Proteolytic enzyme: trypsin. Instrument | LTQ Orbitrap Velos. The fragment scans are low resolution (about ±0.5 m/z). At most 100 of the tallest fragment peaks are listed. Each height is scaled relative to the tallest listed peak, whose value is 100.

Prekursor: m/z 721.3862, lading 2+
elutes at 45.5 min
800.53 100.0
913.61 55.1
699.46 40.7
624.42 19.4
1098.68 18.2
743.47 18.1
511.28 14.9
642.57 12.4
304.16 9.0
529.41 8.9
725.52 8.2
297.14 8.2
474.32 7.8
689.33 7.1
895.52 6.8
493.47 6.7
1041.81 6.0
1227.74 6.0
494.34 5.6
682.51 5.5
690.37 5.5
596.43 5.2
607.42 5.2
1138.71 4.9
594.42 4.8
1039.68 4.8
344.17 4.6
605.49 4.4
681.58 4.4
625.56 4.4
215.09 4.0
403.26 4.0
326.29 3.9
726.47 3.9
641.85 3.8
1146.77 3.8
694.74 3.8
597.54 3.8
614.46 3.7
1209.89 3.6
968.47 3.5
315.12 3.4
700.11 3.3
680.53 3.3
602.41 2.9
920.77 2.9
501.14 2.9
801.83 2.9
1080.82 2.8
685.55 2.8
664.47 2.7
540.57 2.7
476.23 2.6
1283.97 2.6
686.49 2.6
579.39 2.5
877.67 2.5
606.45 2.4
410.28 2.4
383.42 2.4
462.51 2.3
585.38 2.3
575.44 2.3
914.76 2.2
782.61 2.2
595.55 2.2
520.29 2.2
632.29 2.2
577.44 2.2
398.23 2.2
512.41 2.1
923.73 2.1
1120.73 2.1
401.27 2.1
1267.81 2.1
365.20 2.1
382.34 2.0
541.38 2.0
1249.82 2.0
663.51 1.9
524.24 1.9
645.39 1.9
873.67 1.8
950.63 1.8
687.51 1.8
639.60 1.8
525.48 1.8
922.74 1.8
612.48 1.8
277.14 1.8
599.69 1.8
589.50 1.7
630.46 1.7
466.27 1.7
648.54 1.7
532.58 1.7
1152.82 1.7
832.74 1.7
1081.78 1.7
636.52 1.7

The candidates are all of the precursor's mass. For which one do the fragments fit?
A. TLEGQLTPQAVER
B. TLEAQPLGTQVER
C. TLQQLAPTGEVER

A, TLEGQLTPQAVER. Match counts for b and y ions: 21 for A, 13 for B and 11 for C.

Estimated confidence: 0.99
Fragment assignments: y2 = 304.16, b3-H2O = 326.29, b4 = 401.27, y3 = 403.26, y4 = 474.32, b5-H2O = 511.28, b5 = 529.41, y5-NH3 = 585.38, y5 = 602.41, b6-H2O = 624.42, b6 = 642.57, y6-NH3 = 682.51, y6 = 699.46, b7-H2O = 725.52, b7 = 743.47, y7 = 800.53, y8-H2O = 895.52, y8 = 913.61, y8 iso1 = 914.76, b9-H2O = 950.63, b10 = 1039.68, y10 = 1098.68, b11-H2O = 1120.73, b11 = 1138.71, y11 = 1227.74, b12 = 1267.81